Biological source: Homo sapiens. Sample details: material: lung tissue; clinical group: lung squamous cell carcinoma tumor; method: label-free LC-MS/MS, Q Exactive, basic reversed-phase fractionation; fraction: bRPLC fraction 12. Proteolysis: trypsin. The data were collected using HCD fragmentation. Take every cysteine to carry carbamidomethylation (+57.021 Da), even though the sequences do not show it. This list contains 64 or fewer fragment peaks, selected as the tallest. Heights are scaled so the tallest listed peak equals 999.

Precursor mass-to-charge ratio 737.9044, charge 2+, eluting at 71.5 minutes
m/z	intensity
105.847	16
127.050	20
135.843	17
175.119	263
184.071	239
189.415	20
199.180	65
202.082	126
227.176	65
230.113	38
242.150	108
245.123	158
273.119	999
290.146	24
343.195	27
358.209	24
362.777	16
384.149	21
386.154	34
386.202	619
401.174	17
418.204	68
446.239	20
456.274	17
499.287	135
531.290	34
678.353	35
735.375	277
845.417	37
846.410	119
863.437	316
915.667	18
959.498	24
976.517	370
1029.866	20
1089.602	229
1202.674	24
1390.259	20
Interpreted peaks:
m/z 175.119: y1 +R
m/z 290.146: y2 +D
m/z 418.204: y3 +Q
m/z 531.290: y4 +I
m/z 678.353: y5 +F
m/z 735.375: y6 +G
m/z 863.437: y7 +Q
m/z 976.517: y8 +L
m/z 1089.602: y9 +L
m/z 1202.674: y10 +L
m/z 202.082: b2 +[Carbamyl]-TG
m/z 273.119: b3 +A
m/z 386.202: b4 +L
m/z 499.287: b5 +L
m/z 401.174: y3-NH3
m/z 845.417: y7-H2O
m/z 846.410: y7-NH3
m/z 959.498: y8-NH3
m/z 184.071: b2-H2O
m/z 245.123: a3
m/z 358.209: a4
m/z 199.180: internal-LL-CO
m/z 227.176: internal-LL
m/z 242.150: internal-LQ
m/z 446.239: internal-LQGF
ID: [Carbamyl]-TGALLLQGFIQDR
How sure: confident
Modifications: carbamylation on the N-terminus
Elemental formula: C65H107N19O20
Calculated mass: 1473.7940 Da
Organism: Homo sapiens
Measured neutral mass: 1473.794 Da
Order not fixed by the main ion series: T1-G2